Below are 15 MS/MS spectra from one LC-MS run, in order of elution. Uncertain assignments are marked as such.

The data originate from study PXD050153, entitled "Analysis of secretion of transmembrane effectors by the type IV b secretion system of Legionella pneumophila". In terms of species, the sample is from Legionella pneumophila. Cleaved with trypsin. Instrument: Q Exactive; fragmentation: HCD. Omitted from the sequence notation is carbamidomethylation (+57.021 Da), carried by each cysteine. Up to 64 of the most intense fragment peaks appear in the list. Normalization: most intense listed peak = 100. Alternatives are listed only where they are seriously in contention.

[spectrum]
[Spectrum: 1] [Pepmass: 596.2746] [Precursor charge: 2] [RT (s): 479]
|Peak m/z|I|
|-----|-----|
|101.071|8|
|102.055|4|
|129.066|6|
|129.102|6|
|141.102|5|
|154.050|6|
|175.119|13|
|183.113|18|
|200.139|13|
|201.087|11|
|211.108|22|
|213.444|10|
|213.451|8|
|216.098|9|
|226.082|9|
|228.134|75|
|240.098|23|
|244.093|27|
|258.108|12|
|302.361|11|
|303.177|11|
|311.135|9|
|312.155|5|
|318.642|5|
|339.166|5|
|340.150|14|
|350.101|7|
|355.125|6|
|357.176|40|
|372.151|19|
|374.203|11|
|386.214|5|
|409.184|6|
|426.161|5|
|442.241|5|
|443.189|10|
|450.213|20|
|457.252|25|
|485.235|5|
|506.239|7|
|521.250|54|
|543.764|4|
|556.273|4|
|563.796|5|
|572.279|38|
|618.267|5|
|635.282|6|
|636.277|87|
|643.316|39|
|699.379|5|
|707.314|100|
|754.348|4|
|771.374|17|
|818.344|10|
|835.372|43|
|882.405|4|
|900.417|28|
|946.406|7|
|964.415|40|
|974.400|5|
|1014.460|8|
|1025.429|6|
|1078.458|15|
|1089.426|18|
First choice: INEQAN(+0.98)AM(+15.99)QR
Conf.: confident
Modified residues: deamidation on N6 and oxidation on M8
Annotated peaks:
101.07,immonium Q
102.06,immonium E
175.12,y1
200.14,a2
211.11,b2-NH3
216.10,int(NE-CO)
226.08,int(NE-H2O)
228.13,b2
240.10,int(EQ-H2O)
244.09,int(NE)
258.11,int(EQ)
303.18,y2
318.64,y5++
339.17,b3-H2O
340.15,b3-NH3
357.18,b3
372.15,int(NEQ)
386.21,y3-CH4SO
443.19,int(NEQA)
450.21,y3
457.25,y4-CH4SO
485.24,b4
521.25,y4
556.27,b5
572.28,y5-CH4SO
636.28,y5
643.32,y6-CH4SO
707.31,y6
771.37,y7-CH4SO
818.34,y7-NH3
835.37,y7
900.42,y8-CH4SO
946.41,y8-H2O
964.42,y8
1014.46,y9-CH4SO
1078.46,y9

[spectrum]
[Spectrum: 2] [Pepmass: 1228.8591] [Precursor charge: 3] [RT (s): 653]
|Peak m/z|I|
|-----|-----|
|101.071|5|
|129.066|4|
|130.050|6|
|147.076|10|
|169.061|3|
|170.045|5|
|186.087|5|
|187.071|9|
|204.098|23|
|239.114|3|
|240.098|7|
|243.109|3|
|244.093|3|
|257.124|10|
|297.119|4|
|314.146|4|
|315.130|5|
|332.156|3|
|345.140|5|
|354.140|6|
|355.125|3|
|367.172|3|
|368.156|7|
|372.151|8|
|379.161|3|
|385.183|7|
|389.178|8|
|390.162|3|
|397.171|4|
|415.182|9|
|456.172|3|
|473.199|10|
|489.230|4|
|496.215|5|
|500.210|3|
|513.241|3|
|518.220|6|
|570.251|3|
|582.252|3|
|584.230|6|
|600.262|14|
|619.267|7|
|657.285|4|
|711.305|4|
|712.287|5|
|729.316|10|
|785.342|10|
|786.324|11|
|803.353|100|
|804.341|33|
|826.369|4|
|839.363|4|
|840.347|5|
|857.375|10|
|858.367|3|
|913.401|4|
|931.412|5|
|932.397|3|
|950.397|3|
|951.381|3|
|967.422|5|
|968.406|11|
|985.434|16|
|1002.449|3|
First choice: TDQQQQQQPTDQQQQGGEN(+0.98)TGNNQAQPSTEGQGQ
Conf.: unlikely
Lower-ranked matches: TDQQQQQQPTDQQQQGGENTGN(+0.98)NQAQPSTEGQGQ (unlikely); TDQQQQQQPTDQQQQGGENTGNN(+0.98)QAQPSTEGQGQ (unlikely); TDQQQQQQPTDQQ(+0.98)QQGGENTGNNQAQPSTEGQGQ (unlikely)
Annotated peaks under the best match:
101.07,immonium Q
129.07,y1-H2O
130.05,y1-NH3
147.08,y1
186.09,y2-H2O
187.07,y2-NH3
204.10,y2
243.11,int(NQ)
244.09,int(DQ)
257.12,int(QQ)
314.15,y3-H2O
315.13,y3-NH3
332.16,y3
345.14,b3
372.15,y4-NH3
385.18,int(QQQ)
389.18,y4
415.18,int(PSTE)
456.17,b4-NH3
473.20,b4
500.21,y5-H2O
513.24,int(QQQQ)
518.22,y5
570.25,int(PTDQQ)
584.23,b5-NH3
600.26,int(PSTEGQ)
619.27,y6
711.31,b6-H2O
712.29,b6-NH3
729.32,b6
785.34,y8-H2O
786.32,y8-NH3
803.35,y8
839.36,b7-H2O
840.35,b7-NH3
857.38,b7
913.40,y9-H2O
931.41,y9
967.42,b8-H2O
968.41,b8-NH3
985.43,b8
1002.45,y10

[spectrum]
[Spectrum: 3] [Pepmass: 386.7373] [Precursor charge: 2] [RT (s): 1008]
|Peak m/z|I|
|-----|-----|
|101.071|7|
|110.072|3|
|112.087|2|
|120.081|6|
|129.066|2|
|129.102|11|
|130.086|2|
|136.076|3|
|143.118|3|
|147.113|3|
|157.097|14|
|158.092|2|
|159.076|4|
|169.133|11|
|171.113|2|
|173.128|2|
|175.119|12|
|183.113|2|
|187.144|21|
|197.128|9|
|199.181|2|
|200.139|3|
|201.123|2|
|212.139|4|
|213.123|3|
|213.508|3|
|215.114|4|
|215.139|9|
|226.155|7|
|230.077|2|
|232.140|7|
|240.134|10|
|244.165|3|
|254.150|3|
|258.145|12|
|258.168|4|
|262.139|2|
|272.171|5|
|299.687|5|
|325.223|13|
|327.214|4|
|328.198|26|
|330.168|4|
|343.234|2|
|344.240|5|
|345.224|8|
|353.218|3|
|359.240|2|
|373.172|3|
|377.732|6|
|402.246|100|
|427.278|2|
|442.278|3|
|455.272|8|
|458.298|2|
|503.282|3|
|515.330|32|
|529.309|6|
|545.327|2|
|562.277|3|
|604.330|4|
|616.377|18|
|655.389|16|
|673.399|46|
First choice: VGTIGIGR
Conf.: confident
Modified residues: none
From protein: Large ribosomal subunit assembly factor BipA (typA, A0A130GGP1)
Annotated peaks:
112.09,immonium R-NH3
129.10,a2
143.12,int(IG-CO)
157.10,b2
158.09,y1-NH3
159.08,int(GT)
171.11,int(IG)
175.12,y1
187.14,int(TI-CO)
197.13,int(TI-H2O)
215.11,y2-NH3
215.14,int(TI)
232.14,y2
240.13,b3-H2O
258.15,b3
258.17,y5++
299.69,y6-H2O++
327.21,y3-H2O
328.20,y3-NH3
345.22,y3
353.22,b4-H2O
377.73,p-H2O++
402.25,y4
515.33,y5
616.38,y6
655.39,y7-H2O
673.40,y7

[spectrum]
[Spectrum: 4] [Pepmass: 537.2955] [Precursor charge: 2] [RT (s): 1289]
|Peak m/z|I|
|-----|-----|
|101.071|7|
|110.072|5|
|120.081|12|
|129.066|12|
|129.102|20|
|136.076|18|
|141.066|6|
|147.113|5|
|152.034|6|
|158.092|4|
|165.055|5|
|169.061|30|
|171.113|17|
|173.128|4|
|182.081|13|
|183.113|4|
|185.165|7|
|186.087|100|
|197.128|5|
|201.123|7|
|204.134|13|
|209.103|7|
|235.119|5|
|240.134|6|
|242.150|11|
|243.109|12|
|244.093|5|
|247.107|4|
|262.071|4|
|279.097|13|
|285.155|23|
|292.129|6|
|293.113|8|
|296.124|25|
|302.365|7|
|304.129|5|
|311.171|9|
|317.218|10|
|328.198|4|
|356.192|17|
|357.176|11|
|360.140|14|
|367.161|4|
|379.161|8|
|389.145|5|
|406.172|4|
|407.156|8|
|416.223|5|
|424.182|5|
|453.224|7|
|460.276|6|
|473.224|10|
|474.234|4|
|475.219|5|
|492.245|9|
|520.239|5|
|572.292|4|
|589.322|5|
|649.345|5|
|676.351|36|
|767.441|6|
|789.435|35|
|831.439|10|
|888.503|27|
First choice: GQVISEE(+14.02)IGK
Conf.: probable
Modified residues: methylation on E7
Annotated peaks:
101.07,immonium Q
129.10,y1-H2O
147.11,y1
158.09,a2
169.06,b2-NH3
171.11,int(IG)
173.13,int(IS-CO)
183.11,int(IS-H2O)
186.09,b2
201.12,int(IS)
204.13,y2
285.16,b3
317.22,y3
360.14,int(SEE(+14.02))
460.28,y4
473.22,int(ISEE(+14.02))
572.29,y5-NH3
589.32,y5
676.35,y6
789.44,y7
888.50,y8

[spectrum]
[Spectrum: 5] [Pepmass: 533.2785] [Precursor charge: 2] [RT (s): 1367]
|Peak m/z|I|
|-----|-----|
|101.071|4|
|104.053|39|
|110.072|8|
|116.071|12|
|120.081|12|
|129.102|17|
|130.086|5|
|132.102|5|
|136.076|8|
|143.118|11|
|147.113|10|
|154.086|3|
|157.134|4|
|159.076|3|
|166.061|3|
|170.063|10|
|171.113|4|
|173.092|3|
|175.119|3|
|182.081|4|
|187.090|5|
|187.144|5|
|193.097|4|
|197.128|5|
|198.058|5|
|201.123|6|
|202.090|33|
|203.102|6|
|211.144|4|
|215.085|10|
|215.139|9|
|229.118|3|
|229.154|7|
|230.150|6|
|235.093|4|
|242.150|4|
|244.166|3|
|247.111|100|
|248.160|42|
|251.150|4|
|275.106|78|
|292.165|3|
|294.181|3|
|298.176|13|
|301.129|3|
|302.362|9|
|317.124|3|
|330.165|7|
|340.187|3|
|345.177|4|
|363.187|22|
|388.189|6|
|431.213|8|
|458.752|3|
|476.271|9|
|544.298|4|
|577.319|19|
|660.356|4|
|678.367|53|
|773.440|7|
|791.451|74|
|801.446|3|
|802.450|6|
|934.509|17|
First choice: ME(+14.02)ITTIDTK
Conf.: probable
Modified residues: methylation on E2
From protein: Large ribosomal subunit protein uL4 (rplD, Q5ZYP2)
Annotated peaks:
104.05,immonium M
129.10,y1-H2O
130.09,y1-NH3
147.11,y1
187.14,int(IT-CO)
197.13,int(IT-H2O)
201.12,int(ID-CO)
203.10,int(TT)
215.14,int(IT)
229.12,int(ID)
230.15,y2-H2O
247.11,a2
248.16,y2
275.11,b2
330.17,int(TID)
345.18,y3-H2O
363.19,y3
388.19,b3
431.21,int(TTID)
458.75,y8-H2O++
476.27,y4
577.32,y5
660.36,y6-H2O
678.37,y6
773.44,y7-H2O
791.45,y7
934.51,y8

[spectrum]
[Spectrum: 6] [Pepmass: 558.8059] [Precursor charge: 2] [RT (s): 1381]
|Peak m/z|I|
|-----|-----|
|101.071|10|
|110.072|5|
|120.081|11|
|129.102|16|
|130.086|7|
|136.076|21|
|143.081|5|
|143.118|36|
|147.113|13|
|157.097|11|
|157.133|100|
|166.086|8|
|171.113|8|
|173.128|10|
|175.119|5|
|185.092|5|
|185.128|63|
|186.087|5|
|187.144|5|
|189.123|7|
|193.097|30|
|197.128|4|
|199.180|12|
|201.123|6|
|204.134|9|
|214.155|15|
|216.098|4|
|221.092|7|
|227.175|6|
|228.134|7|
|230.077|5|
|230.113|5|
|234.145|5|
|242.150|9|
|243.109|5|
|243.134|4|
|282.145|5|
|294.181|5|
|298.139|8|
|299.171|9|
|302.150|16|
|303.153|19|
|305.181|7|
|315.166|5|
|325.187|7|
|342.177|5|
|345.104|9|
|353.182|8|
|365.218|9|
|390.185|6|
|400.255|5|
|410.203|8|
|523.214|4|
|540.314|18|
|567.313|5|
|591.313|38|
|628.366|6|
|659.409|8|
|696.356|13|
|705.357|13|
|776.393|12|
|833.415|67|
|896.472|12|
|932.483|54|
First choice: AIVGANPEAFK
Conf.: confident
Modified residues: none
Annotated peaks:
120.08,immonium F
129.10,y1-H2O
130.09,y1-NH3
147.11,y1
157.10,int(VG)
157.13,a2
185.13,b2
186.09,int(AN)
228.13,int(VGA)
243.11,int(GAN)
294.18,y2
298.14,int(PEA)
342.18,int(VGAN)
353.18,y6++
365.22,y3
591.31,y5
705.36,y6
776.39,y7
833.42,y8
932.48,y9

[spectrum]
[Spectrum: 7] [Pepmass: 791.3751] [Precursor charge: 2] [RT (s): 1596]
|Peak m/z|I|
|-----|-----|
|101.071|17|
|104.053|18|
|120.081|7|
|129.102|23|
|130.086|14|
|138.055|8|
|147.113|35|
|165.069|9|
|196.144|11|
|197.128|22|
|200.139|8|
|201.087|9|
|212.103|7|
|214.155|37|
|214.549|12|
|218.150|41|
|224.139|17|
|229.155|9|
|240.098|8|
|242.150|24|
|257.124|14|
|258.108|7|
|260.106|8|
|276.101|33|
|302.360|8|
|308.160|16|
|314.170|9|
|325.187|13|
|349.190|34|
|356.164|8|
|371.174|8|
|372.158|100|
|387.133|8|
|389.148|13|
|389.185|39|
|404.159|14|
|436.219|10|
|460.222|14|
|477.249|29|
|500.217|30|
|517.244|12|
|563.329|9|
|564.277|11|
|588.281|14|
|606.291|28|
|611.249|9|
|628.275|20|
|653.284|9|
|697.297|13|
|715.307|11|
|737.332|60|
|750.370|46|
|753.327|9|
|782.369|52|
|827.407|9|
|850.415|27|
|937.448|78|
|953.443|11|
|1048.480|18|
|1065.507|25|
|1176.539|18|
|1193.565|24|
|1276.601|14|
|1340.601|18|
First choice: QLM(+15.99)QQSIMQ(+0.98)QMAK
Conf.: confident
Modified residues: oxidation on M3 and deamidation on Q9
Annotated peaks:
101.07,a1
104.05,immonium M
129.10,y1-H2O
130.09,y1-NH3
147.11,y1
200.14,y2-H2O
214.16,a2
218.15,y2
224.14,b2-H2O
242.15,b2
257.12,int(QQ)
258.11,int(Q(+0.98)Q)
260.11,int(QM)
276.10,int(M(+15.99)Q)
325.19,b3-CH4SO
349.19,y3
371.17,b3-H2O
372.16,b3-NH3
389.15,int(MQ(+0.98)Q)
389.19,b3
404.16,int(M(+15.99)QQ)
460.22,y4-NH3
477.25,y4
500.22,b4-NH3
517.24,b4
588.28,y10-H2O++
606.29,y5
628.28,b5-NH3
715.31,b6-NH3
737.33,y6
782.37,p-H2O++
827.41,b7-H2O
850.42,y7
937.45,y8
1048.48,y9-NH3
1065.51,y9
1176.54,y10-NH3
1193.57,y10
1276.60,y11-CH4SO
1340.60,y11

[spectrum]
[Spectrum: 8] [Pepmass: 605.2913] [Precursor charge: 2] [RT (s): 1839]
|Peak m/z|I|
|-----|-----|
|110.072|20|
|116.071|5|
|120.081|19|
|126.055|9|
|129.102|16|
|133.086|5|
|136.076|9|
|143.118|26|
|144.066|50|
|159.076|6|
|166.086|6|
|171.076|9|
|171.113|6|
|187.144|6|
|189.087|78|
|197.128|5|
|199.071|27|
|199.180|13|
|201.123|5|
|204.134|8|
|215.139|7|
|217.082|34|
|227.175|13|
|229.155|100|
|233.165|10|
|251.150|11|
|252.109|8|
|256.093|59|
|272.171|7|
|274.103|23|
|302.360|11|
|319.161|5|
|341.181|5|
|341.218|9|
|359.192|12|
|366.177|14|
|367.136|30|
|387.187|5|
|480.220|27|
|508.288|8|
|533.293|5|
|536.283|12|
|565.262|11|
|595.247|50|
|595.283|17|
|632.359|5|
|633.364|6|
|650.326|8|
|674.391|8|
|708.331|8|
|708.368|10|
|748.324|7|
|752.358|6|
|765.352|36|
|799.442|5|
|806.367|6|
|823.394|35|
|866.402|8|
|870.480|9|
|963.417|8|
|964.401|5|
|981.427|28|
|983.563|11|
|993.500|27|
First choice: DTGIDLHNDPL
Conf.: confident
Modified residues: none
Annotated peaks:
110.07,immonium H
143.12,int(GI-CO)
159.08,int(TG)
171.11,int(GI)
189.09,a2
199.07,b2-H2O
217.08,b2
229.16,y2
251.15,int(LH)
252.11,int(HN)
256.09,b3-H2O
274.10,b3
359.19,a4
366.18,int(DLH)
367.14,int(HND)
387.19,b4
480.22,int(DLHN)
595.28,y5
708.37,y6
752.36,b7
806.37,y7-NH3
823.39,y7
866.40,b8
963.42,b9-H2O
964.40,b9-NH3
981.43,b9
993.50,y9

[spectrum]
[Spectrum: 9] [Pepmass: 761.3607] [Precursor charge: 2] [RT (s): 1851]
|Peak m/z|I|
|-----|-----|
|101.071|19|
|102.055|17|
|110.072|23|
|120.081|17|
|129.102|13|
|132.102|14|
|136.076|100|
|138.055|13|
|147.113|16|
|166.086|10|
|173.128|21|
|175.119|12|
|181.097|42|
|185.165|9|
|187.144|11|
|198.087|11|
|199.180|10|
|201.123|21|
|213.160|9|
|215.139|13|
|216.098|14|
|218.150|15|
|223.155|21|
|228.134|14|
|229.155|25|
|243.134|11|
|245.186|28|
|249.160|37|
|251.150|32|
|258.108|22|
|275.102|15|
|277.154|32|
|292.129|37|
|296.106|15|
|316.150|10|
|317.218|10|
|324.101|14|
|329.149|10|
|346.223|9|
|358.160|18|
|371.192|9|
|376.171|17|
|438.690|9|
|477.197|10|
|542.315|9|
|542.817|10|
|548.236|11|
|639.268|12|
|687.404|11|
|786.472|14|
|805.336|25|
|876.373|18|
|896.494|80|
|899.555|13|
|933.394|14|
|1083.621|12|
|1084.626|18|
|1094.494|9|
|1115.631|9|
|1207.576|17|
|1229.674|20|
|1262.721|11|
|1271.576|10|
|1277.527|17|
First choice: APSYEEQAGSQELL
Conf.: probable
Modified residues: none
From protein: ATP synthase subunit beta (atpD, Q5ZRA1)
Annotated peaks:
101.07,immonium Q
102.06,immonium E
132.10,y1
136.08,immonium Y
198.09,int(AGS-H2O)
216.10,int(AGS)
228.13,a3
245.19,y2
371.19,int(QEL)
477.20,int(PSYE)
548.24,b5
805.34,b7
876.37,b8
933.39,b9
1277.53,b12

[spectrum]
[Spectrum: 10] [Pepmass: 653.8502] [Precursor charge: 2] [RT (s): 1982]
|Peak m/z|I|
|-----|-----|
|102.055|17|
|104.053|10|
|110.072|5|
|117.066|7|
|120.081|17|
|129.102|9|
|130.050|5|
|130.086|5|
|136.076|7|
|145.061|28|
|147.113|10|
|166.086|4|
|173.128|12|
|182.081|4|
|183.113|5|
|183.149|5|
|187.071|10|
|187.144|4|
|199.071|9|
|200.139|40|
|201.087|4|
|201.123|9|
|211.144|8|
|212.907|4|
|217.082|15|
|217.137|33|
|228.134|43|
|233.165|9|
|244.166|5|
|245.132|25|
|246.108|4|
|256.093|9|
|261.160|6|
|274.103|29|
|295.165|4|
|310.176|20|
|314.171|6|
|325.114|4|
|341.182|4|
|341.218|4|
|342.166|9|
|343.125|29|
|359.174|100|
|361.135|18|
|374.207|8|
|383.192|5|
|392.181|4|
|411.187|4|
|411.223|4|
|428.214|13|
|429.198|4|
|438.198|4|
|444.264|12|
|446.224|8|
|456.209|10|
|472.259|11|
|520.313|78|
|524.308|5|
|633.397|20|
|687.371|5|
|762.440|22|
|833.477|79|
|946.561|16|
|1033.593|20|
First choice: SGQ(+0.98)SIAELPLYK
Conf.: possible
Lower-ranked matches: SGQ(+0.98)SIAEIPLYK (possible)
Annotated peaks under the best match:
102.06,immonium E
117.07,a2
129.10,y1-H2O
130.09,y1-NH3
136.08,immonium Y
145.06,b2
147.11,y1
173.13,int(SI-CO)
183.11,int(SI-H2O)
183.15,int(LP-CO)
187.07,int(GQ(+0.98))
199.07,int(Q(+0.98)S-H2O)
201.09,int(AE)
201.12,int(SI)
211.14,int(LP)
217.08,int(Q(+0.98)S)
246.11,a3
256.09,b3-H2O
274.10,b3
310.18,y2
314.17,int(IAE)
343.13,b4-H2O
361.14,b4
374.21,int(PLY)
411.22,int(AELP)
456.21,b5-H2O
520.31,y4
633.40,y5
762.44,y6
833.48,y7
946.56,y8
1033.59,y9

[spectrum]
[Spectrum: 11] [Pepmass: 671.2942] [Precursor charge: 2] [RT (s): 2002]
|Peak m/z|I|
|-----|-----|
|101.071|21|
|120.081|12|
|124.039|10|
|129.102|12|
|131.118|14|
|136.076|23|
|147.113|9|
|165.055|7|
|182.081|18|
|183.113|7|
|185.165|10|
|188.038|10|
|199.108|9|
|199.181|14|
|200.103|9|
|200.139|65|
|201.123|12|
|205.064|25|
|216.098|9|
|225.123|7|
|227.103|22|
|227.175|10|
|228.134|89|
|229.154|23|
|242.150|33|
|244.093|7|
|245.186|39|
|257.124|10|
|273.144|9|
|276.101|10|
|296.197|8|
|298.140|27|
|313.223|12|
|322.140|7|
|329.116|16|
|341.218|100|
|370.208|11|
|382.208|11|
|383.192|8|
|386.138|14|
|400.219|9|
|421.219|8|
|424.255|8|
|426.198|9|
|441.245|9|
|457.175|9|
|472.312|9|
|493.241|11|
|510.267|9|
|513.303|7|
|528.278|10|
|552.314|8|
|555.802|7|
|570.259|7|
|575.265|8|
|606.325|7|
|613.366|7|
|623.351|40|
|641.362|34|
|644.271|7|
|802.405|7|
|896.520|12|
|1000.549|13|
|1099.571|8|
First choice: GAPEAMSQLAGM(+15.99)Y
Conf.: probable
Modified residues: oxidation on M12
Annotated peaks:
101.07,a2
136.08,immonium Y
182.08,y1
322.14,y3-CH4SO
329.12,y2
386.14,y3
426.20,b5
457.18,y4
570.26,y5
644.27,b7

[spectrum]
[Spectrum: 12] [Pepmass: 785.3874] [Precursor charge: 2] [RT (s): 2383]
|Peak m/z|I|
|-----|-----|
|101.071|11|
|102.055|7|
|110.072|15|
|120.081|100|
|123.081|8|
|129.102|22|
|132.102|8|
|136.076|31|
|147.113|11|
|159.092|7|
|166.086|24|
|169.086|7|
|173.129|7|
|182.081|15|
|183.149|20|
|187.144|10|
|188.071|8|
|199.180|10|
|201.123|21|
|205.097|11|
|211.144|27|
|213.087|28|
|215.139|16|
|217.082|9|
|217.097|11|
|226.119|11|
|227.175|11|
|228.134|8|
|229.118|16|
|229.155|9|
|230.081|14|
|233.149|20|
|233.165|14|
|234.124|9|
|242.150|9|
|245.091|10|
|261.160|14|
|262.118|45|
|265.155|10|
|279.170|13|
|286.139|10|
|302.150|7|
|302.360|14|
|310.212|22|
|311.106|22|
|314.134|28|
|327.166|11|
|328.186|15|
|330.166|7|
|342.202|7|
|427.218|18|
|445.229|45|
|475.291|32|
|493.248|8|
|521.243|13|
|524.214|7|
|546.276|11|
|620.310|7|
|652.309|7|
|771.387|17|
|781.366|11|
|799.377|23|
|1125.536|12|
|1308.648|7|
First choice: FNFDKFPQTPDTL
Conf.: confident
Modified residues: none
From protein: Carbamoyl phosphate synthase large chain (carB, A0AAN5KRW8)
Annotated peaks:
101.07,immonium Q
120.08,immonium F
132.10,y1
215.14,y2-H2O
233.15,y2
234.12,a2
245.09,b2-NH3
262.12,b2
314.13,int(TPD)
327.17,int(PQT)
330.17,y3-H2O
427.22,y4-H2O
445.23,y4
524.21,b4
546.28,y5
652.31,b5
771.39,y7
781.37,b6-H2O
799.38,b6
1125.54,b9
1308.65,y11

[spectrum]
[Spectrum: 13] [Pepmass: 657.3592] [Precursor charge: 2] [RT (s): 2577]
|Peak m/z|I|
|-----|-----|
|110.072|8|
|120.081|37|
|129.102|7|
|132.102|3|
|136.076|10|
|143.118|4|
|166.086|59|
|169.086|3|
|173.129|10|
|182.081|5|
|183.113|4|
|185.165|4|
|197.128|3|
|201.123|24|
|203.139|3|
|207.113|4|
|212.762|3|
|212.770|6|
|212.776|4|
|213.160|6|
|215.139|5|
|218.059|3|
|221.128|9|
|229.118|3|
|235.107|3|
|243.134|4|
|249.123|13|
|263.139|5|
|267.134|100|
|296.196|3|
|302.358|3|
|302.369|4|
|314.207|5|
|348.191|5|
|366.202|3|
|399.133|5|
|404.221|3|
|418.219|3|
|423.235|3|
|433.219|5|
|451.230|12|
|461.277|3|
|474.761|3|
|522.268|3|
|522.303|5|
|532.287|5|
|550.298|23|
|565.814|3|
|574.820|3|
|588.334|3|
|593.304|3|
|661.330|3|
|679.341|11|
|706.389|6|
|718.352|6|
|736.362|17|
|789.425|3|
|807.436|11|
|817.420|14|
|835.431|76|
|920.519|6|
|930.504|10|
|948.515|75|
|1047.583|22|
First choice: ELAHVEGVLVTF
Conf.: confident
Modified residues: none
Annotated peaks:
110.07,immonium H
120.08,immonium F
166.09,y1
173.13,int(VT-CO)
183.11,int(VT-H2O)
185.17,int(VL-CO)
201.12,int(VT)
213.16,int(VL)
215.14,a2
229.12,int(VE)
243.13,b2
249.12,y2-H2O
267.13,y2
296.20,int(LVT-H2O)
314.21,int(LVT)
348.19,y3-H2O
366.20,y3
418.22,b8++
423.24,a4
433.22,b4-H2O
451.23,b4
461.28,y4-H2O
474.76,b9++
522.30,a5
532.29,b5-H2O
550.30,b5
565.81,b11-H2O++
574.82,b11++
661.33,b6-H2O
679.34,b6
718.35,b7-H2O
736.36,b7
807.44,a8
817.42,b8-H2O
835.43,b8
920.52,a9
930.50,b9-H2O
948.52,b9
1047.58,b10

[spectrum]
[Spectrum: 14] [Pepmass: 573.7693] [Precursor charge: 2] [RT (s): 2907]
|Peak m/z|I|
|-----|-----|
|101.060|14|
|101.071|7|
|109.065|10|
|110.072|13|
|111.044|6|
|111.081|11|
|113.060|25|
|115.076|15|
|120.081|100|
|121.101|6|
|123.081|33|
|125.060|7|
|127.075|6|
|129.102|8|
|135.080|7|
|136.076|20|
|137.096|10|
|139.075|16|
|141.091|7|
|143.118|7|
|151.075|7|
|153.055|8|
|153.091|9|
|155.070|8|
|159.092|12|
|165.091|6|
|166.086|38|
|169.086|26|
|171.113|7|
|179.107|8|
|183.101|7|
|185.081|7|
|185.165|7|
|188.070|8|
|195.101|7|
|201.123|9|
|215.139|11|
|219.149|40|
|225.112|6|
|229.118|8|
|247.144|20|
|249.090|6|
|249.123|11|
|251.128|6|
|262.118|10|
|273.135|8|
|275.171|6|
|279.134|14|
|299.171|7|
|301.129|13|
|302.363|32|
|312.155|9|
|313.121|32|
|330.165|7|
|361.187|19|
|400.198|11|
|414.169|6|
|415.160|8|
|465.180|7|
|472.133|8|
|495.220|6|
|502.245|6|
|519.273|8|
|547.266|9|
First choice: VFNWVSTM(+15.99)F
Conf.: confident
Modified residues: oxidation on M8
Annotated peaks:
120.08,immonium F
159.09,immonium W
166.09,y1
219.15,a2
247.14,b2
249.12,y2-CH4SO
313.12,y2
361.19,b3
400.20,int(NWV)
414.17,y3
519.27,a4
547.27,b4

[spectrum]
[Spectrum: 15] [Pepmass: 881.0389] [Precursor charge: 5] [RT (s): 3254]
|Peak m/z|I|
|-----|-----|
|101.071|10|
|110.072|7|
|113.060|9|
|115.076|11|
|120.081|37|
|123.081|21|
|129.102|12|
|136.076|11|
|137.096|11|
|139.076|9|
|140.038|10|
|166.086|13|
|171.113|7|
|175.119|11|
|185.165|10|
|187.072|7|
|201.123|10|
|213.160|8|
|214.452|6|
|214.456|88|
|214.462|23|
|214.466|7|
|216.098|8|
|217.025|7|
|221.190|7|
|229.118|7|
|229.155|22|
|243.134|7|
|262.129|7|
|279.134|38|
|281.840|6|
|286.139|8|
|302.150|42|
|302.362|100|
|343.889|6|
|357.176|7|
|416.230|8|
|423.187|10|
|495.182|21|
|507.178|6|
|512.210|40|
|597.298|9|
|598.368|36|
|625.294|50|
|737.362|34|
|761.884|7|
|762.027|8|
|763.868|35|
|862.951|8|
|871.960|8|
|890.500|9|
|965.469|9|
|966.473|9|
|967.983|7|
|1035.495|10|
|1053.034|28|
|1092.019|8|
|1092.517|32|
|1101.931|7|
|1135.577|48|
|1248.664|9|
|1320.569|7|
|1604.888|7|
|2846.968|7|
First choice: LPDTDRWALSAGAHYQATN(+0.98)NIGLDIGYTHLFTSSDPVINR
Conf.: unlikely
Lower-ranked matches: LPDTDRWALSAGAHYQ(+0.98)ATNNIGLDIGYTHLFTSSDPVINR (unlikely); LPDTDRWALSAGAHYQATNN(+0.98)IGLDIGYTHLFTSSDPVINR (unlikely); LPDTDRWALSAGAHYQATNNIGLDIGYTHLFTSSDPVINR selected as M+1 (unlikely)
Annotated peaks under the best match:
101.07,immonium Q
110.07,immonium H
120.08,immonium F
136.08,immonium Y
175.12,y1
216.10,int(SAG)
286.14,int(GLD)
423.19,int(FTSS)
598.37,y5
737.36,b14-H2O++
967.98,y17++
1035.50,b19++
1053.03,y19++
1092.52,b20++
1135.58,y10
1248.66,y11